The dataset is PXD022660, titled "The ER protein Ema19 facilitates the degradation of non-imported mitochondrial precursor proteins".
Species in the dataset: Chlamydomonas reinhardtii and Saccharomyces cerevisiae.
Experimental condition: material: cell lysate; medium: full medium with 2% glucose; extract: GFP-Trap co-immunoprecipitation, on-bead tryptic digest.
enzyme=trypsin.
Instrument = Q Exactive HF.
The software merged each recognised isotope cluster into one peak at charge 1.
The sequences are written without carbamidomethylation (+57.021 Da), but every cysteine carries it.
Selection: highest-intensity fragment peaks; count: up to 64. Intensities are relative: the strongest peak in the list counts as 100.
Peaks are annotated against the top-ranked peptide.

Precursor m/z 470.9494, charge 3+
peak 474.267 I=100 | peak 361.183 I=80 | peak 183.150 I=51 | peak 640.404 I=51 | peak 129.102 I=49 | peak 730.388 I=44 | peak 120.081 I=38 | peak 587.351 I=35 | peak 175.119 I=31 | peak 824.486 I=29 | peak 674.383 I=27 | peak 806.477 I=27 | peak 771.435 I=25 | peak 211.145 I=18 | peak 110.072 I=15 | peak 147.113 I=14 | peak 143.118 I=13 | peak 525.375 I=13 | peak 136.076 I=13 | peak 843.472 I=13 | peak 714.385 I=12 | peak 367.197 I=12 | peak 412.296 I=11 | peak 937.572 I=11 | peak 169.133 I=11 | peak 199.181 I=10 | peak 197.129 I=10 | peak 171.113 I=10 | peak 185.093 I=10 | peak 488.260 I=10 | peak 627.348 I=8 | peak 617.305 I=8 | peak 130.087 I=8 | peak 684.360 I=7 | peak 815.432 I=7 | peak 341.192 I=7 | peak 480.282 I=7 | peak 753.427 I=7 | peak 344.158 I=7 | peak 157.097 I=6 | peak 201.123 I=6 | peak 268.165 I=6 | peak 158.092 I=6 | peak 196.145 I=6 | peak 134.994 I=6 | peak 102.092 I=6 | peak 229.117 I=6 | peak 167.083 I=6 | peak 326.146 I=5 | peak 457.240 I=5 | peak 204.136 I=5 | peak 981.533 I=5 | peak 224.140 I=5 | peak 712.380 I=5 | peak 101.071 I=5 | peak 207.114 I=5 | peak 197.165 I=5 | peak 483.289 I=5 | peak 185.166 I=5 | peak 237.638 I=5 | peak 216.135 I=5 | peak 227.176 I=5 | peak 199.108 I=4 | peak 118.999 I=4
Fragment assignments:
y1 +R 175.119
y3 +GE 361.183
y4 +L 474.267
y4 2+ 237.638
y5 +I 587.351
y6 +S 674.383
y7 +P 771.435
b4 412.296
b5 +L 525.375
b6 +D 640.404
b8 +PS 824.486
b9 +I 937.572
y1-NH3 158.092
y3-NH3 344.158
y4-NH3 457.240
y7-H2O 753.427
y9-H2O 981.533
b8-H2O 806.477
AV-CO internal 143.118
PS-CO internal 157.097
PS-H2O internal 167.083
AV internal 171.113
PS internal 185.093
IL-CO internal 199.181
SI internal 201.123
IL internal 227.176
LD internal 229.117
Hits: {"KLAVLDPSILGER": 0.99}
Mods: none | Share of listed intensity explained: 55% | Bonds covered: 8 of 12 | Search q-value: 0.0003 | Species: Saccharomyces cerevisiae | Residues the ladder does not order: K1-V4, G11-E12